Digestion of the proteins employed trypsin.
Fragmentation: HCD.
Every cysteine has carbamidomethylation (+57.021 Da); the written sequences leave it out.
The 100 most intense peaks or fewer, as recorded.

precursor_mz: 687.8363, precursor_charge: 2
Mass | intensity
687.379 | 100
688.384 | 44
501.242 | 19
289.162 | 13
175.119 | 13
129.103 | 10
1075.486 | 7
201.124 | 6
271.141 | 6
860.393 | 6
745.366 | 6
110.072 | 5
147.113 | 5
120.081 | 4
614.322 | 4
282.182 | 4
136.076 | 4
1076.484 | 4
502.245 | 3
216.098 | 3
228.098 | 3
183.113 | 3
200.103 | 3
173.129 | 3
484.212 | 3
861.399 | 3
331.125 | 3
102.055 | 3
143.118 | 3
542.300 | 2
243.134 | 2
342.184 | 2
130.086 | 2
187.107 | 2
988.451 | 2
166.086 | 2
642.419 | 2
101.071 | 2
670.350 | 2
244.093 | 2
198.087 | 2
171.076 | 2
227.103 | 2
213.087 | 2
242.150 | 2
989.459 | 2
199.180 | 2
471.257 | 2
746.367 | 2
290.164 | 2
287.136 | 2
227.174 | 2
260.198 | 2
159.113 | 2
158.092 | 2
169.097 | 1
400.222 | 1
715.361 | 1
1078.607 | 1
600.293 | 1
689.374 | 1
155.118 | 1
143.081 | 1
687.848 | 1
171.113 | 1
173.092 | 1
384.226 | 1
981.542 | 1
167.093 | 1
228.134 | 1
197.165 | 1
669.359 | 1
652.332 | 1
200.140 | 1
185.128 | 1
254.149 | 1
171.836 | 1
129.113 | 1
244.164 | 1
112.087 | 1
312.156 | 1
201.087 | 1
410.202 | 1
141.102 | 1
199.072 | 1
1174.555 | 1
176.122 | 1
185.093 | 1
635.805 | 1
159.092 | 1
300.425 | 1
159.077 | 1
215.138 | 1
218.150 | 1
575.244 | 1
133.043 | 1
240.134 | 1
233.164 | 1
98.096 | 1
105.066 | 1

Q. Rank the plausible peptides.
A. LSVSQDMIPDNR, 0.99

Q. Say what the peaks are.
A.
101.071 → immonium Q
112.087 → immonium R-NH3
129.113 → immonium R
158.092 → y1-NH3
173.129 → a2
175.119 → y1
176.122 → y1 iso1
183.113 → b2-H2O
201.124 → b2
282.182 → b3-H2O
289.162 → y2
290.164 → y2 iso1
331.125 → int. SQD
342.184 → int. MIP
484.212 → y4-NH3
501.242 → y4
502.245 → y4 iso1
614.322 → y5
745.366 → y6
746.367 → y6 iso1
860.393 → y7
861.399 → y7 iso1
988.451 → y8
989.459 → y8 iso1
1075.486 → y9
1076.484 → y9 iso1
1174.555 → y10

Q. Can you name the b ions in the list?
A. b2.

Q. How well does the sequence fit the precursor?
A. The m/z should be 687.8377 in theory, so the error is -2.1 ppm.

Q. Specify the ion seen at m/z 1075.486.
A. m/z 1075.486 = y9; the last 9 residues (SQDMIPDNR), charge 1+.